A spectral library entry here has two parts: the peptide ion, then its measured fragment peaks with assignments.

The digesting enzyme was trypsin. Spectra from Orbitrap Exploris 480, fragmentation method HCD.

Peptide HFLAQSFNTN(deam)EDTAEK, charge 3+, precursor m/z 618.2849
- (101.0711 9) = immonium Q
- (102.0553 4) = immonium E
- (110.0715 22) = immonium H
- (120.0810 100) = immonium F
- (129.1026 9) = y1-H2O
- (130.0870 7) = y1-NH3
- (147.1131 13) = y1
- (207.1133 9) = int SF-CO
- (216.0984 5) = int QS
- (235.1066 4) = int SF
- (246.1814 5)
- (257.1400 9) = a2
- (262.1188 4) = int FN
- (276.1541 4) = y2
- (285.1336 19) = b2
- (299.1615 6) = b5(2+)
- (333.6718 17) = b6-H2O(2+)
- (347.1939 5) = y3
- (357.6649 4)
- (380.2085 5) = b3-H2O
- (398.2189 10) = b3
- (417.2063 7)
- (417.7034 11)
- (431.1998 5)
- (431.6979 5)
- (448.2405 10) = y4
- (469.2576 22) = b4
- (480.2167 4)
- (486.2846 8)
- (487.2768 4)
- (495.7663 10)
- (496.2692 15)
- (502.7136 8) = y9-H2O(2+)
- (503.2090 8) = y9-NH3(2+)
- (523.7574 4) = b9(2+)
- (563.2684 14) = y5
- (597.3151 22) = b5
- (599.3055 4)
- (612.2892 5)
- (612.6131 5) = p-NH3(3+)
- (666.3371 28) = b6-H2O
- (684.3476 32) = b6
- (692.3113 13) = y6
- (764.4332 4)
- (765.4341 4)
- (806.3571 11)
- (807.3395 26) = y7
- (813.4026 7) = b7-H2O
- (831.4206 9) = b7
- (861.3908 6)
- (862.3926 7)
- (890.3696 4) = y8-H2O
- (893.4806 6)
- (894.4811 6)
- (907.3975 6)
- (908.3872 19) = y8
- (945.4581 6) = b8
- (987.3965 4)
- (990.5306 9)
- (991.5305 13)
- (1004.4193 12) = y9-H2O
- (1005.4083 13) = y9-NH3
- (1021.4368 5)
- (1022.4309 27) = y9
Assignment confidence: 98%

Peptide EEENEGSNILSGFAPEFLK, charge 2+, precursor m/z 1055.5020
- (101.0708 17)
- (117.2778 78)
- (120.0806 49) = immonium F
- (129.1019 26) = y1-H2O
- (136.0753 62)
- (159.0915 19)
- (175.1185 32)
- (181.0969 24)
- (227.1025 16)
- (228.1335 13)
- (244.0916 17)
- (257.1238 15)
- (292.1287 47) = int SGF
- (299.1711 20)
- (374.1707 19) = int PEF
- (420.1875 13)
- (487.2509 14) = int PEFL
- (500.2833 13)
- (613.2057 12) = b5-H2O
- (633.3602 63) = y5
- (676.2995 15)
- (704.3994 26) = y6
- (760.4125 15)
- (765.4044 36)
- (767.4069 63)
- (790.3850 15)
- (908.4854 31) = y8
- (916.5027 28)
- (930.4013 12)
- (936.4160 18)
- (939.5012 61)
- (975.0100 24)
- (975.5250 24)
- (984.3976 21) = b9-H2O
- (995.5159 62) = y9
- (1002.4101 18) = b9
- (1037.4684 14)
- (1049.0294 12)
- (1053.0004 14)
- (1053.4811 15)
- (1063.5673 27)
- (1077.0673 34)
- (1108.6030 65) = y10
- (1120.5864 100)
- (1134.6030 26)
- (1144.5414 13)
- (1168.5686 20)
- (1168.8929 15)
- (1169.2134 27)
- (1169.5649 23)
- (1177.1248 60)
- (1190.5734 20)
- (1205.6044 31)
- (1221.6908 16) = y11
- (1258.5867 14)
- (1263.6488 34)
- (1335.7291 13) = y12
- (1391.7339 23)
- (1403.6235 21)
- (1422.7557 13) = y13
- (1460.6459 15)
- (1479.7810 32) = y14
- (1504.7057 22)
- (1505.7339 15)
Assignment confidence: 99%